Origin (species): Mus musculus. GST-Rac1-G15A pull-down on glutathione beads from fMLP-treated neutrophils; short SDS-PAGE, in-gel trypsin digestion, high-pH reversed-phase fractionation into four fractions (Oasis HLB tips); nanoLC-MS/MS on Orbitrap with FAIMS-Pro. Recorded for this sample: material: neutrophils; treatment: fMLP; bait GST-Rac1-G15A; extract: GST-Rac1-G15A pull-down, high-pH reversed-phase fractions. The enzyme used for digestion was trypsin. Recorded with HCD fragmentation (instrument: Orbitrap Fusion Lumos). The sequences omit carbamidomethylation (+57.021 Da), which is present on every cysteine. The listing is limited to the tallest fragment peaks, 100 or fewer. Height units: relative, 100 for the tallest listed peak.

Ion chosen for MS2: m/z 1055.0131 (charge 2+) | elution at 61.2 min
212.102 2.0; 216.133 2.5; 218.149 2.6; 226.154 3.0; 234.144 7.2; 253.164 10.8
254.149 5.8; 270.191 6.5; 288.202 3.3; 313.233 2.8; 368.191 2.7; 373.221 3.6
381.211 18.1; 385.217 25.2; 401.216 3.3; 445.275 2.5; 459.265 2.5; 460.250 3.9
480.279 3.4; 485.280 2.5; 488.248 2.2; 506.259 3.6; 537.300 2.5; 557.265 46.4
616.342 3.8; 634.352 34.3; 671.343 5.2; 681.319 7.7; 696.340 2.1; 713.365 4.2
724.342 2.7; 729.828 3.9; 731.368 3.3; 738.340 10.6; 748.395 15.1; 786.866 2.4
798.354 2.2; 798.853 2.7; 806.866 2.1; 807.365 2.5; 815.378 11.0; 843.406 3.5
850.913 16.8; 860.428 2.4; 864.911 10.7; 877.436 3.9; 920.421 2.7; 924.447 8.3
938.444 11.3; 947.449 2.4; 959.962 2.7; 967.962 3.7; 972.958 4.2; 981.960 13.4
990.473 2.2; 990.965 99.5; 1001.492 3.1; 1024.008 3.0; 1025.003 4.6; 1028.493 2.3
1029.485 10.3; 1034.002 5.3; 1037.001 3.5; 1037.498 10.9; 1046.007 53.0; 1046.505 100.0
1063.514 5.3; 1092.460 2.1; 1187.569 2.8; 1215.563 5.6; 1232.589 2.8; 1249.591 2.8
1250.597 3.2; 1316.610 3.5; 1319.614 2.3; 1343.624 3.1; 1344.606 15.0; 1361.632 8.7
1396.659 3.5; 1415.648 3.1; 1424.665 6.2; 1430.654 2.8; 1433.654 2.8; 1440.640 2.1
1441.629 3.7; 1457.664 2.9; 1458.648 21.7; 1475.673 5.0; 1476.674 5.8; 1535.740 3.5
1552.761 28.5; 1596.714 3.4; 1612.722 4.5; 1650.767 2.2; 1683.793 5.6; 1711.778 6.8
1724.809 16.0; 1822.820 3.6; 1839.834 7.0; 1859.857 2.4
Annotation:
y2 +SK 234.144
y3 +F 381.211
y4 +V 480.279
y5 +G 537.300
y6 +P 634.352
y7 +N 748.395
y8 +E 877.436
y9 +W 1063.514
y10 +W 1249.591
y11 +F 1396.659
y12 +R 1552.761
y14 +GD 1724.809
y15 +D 1839.834
y15 2+ 920.421
b2 +LR 270.191
b3 +D 385.217
b5 +GD 557.265
b6 +R 713.365
b7 +F 860.428
b8 +W 1046.505
b9 +W 1232.589
b10 +E 1361.632
b10 2+ 681.319
b11 +N 1475.673
b11 2+ 738.340
b12 2+ +P 786.866
b13 2+ +G 815.378
b14 2+ +V 864.911
b15 2+ +F 938.444
b16 2+ +S 981.960
y2-H2O 216.133
y6-H2O 616.342
y7-NH3 731.368
y12-NH3 1535.740
y13-NH3 1650.767
y15-NH3 1822.820
b2-NH3 253.164
b3-NH3 368.191
b6-NH3 696.340
b7-NH3 843.406
b8-H2O 1028.493
b8-NH3 1029.485
b9-NH3 1215.563
b10-H2O 1343.624
b10-NH3 1344.606
b11-H2O 1457.664
b11-NH3 1458.648
b11-NH3 2+ 729.828
b13-NH3 1612.722
b13-NH3 2+ 806.866
b14-NH3 1711.778
b16-H2O 2+ 972.958
p-H2O 2+ 1046.007
internal NP 212.102
internal PGV 254.149
internal PGVF 401.216
internal PGVFS 488.248
b13-NH3 2+ iso1 807.365
y10 iso1 1250.597
b11 iso1 1476.674
Candidate: LRDGDRFWWENPGVFSK (almost certain)
Modified residues: none
Molecular formula: C98H137N27O26
Explained intensity: 71%
Order taken from the database: L1-R2, G4-D5